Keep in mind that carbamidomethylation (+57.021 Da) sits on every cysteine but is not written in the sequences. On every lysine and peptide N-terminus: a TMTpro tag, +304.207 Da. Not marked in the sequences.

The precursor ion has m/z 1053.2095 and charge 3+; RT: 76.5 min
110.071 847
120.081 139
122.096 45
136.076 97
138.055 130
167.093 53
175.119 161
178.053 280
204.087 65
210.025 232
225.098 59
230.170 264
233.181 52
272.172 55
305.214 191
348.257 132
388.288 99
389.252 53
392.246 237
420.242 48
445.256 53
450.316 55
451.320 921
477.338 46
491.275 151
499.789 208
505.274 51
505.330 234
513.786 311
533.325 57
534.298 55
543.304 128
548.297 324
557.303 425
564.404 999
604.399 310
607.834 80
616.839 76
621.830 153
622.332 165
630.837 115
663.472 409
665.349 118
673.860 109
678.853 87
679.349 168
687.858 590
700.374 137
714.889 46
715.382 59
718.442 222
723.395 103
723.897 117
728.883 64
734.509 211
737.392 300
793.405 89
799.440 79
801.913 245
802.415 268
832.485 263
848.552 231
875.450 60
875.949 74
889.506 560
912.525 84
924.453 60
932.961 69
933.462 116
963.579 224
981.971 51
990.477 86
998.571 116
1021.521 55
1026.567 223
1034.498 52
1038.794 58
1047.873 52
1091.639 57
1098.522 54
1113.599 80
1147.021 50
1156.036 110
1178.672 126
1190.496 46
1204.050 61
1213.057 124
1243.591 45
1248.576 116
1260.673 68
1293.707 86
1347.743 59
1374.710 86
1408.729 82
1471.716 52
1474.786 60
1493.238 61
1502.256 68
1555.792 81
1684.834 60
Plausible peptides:
* SIVNNGHSFNVEFDDSQDNAVLK - 0.99
Formula: C125[13C]14H215N33[15N]4O46 | Error: +3.0 ppm | Explained intensity: 71% | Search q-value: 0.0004 | Measured neutral mass: 3156.607 Da
Interpreted peaks:
| m/z | ion |
|---|---|
| 564.404 | y2 |
| 451.320 | y1 |
| 110.071 | immonium H |
| 687.858 | b10++ |
| 889.506 | b6 |
| 557.303 | b8++ |
| 663.472 | y3 |
| 548.297 | b8-H2O++ |
| 513.786 | b7++ |
| 604.399 | b3 |
| 737.392 | b11++ |
| 802.415 | b12++ M+1 |
| 832.485 | b5 |
| 801.913 | b12++ |
| 392.246 | b1 |
| 505.330 | b2 |
| 848.552 | y5 |
| 963.579 | y6 |
| 1026.567 | b7 |
| 718.442 | b4 |
| 734.509 | y4 |
| 305.214 | intact tag |
| 679.349 | b10-NH3++ |
| 622.332 | b9-H2O++ M+1 |
| 621.830 | b9-H2O++ |
| 120.081 | immonium F |
| 1178.672 | y8 |
| 933.462 | b14++ M+1 |
| 998.571 | a7 |
| 630.837 | b9++ |
| 793.405 | b12-NH3++ |
| 678.853 | b10-H2O++ |
| 1374.710 | b10 |
| 990.477 | b15++ |
| 1293.707 | y9 |
| 1408.729 | y10 |
| 1555.792 | y11 |
| 1113.599 | b8 |
| 875.949 | b13++ M+1 |
| 932.961 | b14++ |
| 1260.673 | b9 |
| 728.883 | b11-NH3++ |
| 1204.050 | b19-NH3++ |
| 924.453 | b14-NH3++ |
| 1684.834 | y12 |
| 875.450 | b13++ |
| 225.098 | internal-HS |
| 1091.639 | y7 |
| 505.274 | b7-NH3++ |
| 1147.021 | b18-NH3++ |
| 477.338 | a2 |

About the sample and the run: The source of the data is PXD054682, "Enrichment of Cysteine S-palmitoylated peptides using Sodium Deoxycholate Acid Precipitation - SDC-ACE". The study covers Acyrthosiphon pisum and Mus musculus. Conditions of this sample: material: tissue membrane protein fraction (pooled TMT mix of six tissues); tmt channels: kidney, heart, brain, liver, brown adipose tissue, white adipose tissue (2 replicates each), tissue mixture; extract: SDC-ACE enriched de-palmitoylated peptides; method: TMTpro labelling, high pH RP fractionation, Orbitrap Exploris 480, HCD; fraction: high pH fraction 04. The digesting enzyme was trypsin. Fragmentation was done with HCD.